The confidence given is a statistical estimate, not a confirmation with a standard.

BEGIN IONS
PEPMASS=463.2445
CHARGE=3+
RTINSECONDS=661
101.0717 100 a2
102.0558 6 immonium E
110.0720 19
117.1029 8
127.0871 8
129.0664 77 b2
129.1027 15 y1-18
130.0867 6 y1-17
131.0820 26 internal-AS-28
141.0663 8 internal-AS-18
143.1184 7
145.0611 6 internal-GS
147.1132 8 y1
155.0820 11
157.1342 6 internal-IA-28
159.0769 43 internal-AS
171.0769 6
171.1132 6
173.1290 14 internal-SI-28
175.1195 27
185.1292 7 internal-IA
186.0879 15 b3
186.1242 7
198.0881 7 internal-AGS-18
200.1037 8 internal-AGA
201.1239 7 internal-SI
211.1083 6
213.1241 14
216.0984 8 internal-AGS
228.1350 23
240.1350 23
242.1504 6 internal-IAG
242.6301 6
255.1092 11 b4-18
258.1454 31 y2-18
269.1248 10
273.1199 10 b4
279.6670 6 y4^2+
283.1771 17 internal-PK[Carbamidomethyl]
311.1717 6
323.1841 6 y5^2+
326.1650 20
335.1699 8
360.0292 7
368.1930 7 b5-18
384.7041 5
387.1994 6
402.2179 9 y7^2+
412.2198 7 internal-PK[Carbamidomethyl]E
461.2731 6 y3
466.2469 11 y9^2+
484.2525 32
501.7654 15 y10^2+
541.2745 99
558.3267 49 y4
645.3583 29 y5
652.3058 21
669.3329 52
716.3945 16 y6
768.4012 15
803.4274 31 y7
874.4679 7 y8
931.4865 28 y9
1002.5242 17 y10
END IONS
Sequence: GAGSIAGASASPK[Carbamidomethyl]EK [75%] or none of these [25%]
Neutral mass: 1386.712 Da

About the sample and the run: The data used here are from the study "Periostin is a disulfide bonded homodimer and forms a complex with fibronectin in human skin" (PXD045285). The sample was taken from Homo sapiens. Protease for the digest: trypsin. The instrument in this experiment was Orbitrap Eclipse; ions were fragmented by HCD.